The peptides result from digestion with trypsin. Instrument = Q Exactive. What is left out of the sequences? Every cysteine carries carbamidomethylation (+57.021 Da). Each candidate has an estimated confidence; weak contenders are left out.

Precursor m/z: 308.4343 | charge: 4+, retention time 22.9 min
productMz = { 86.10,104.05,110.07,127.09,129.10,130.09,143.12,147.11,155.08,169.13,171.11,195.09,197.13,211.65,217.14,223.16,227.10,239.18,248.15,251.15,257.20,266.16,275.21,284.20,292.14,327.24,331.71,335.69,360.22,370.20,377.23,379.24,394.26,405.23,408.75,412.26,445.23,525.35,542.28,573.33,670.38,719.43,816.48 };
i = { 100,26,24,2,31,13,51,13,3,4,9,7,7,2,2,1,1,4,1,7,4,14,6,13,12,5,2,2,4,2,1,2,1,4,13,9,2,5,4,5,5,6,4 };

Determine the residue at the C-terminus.
It is lysine (K).

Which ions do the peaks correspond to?
147.11: y1+; 275.21: y2+; 412.26: y3+; 525.35: y4+; 331.71: y5++; 719.43: y6+; 360.22: y6++; 816.48: y7+; 408.75: y7++; 171.11: b2+; 284.20: b3+; 129.10: y1-H2O+; 130.09: y1-NH3+; 257.20: y2-H2O+; 394.26: y3-H2O+; 143.12: a2+; 127.09: internal-PG-CO; 155.08: internal-PG; 195.09: internal-GH; 223.16: internal-HI-CO; 251.15: internal-HI; 266.16: internal-HK; 292.14: internal-PGH; 379.24: internal-IHK; 405.23: internal-PGHI; 542.28: internal-PGHIH; 670.38: internal-PGHIHK; 86.10: L/I immonium; 104.05: M immonium; 110.07: H immonium

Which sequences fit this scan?
  IGIMPGHIHKK (0.99)

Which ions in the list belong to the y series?
y1, y2, y3, y4, y5, y6 and y7.

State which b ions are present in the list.
b2 and b3.

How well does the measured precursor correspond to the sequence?
Using the theoretical m/z of 308.4339, one obtains an error of +1.1 ppm.